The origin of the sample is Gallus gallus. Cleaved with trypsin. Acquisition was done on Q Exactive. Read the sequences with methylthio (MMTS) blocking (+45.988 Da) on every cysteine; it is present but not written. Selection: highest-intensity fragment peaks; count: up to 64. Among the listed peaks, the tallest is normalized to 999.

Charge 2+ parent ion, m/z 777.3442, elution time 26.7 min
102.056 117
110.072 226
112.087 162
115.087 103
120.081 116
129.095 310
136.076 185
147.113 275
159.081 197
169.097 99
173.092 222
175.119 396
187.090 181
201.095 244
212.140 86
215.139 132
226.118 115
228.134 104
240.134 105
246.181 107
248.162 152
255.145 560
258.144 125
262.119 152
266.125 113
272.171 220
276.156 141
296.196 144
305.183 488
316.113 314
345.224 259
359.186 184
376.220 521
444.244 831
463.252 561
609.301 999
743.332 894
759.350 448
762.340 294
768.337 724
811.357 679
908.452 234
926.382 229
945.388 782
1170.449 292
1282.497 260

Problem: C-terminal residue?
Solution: R = arginine.

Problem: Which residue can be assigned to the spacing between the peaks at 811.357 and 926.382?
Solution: Taking the difference yields 115.025, in agreement with aspartate (D), residue mass 115.027.

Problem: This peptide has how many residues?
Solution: A total of 13 residues.

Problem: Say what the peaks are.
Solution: {"102.056": "immonium E", "112.087": "immonium R-NH3", "136.076": "immonium Y", "175.119": "y1", "228.134": "b2", "255.145": "y2-NH3", "272.171": "y2", "609.301": "y5", "743.332": "b6", "768.337": "precursor-H2O++", "811.357": "y7", "926.382": "y8", "945.388": "b8", "1170.449": "y10"}

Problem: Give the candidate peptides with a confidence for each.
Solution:
1) LNRDEDSDSYSPR (very strong, 99%)

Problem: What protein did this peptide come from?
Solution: Sorbin and SH3 domain containing 1 (SORBS1, A0A8V0ZJ51), residues 494 to 506.

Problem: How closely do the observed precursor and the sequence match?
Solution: The calculated m/z comes out at 777.3450, for an error of -1.0 ppm.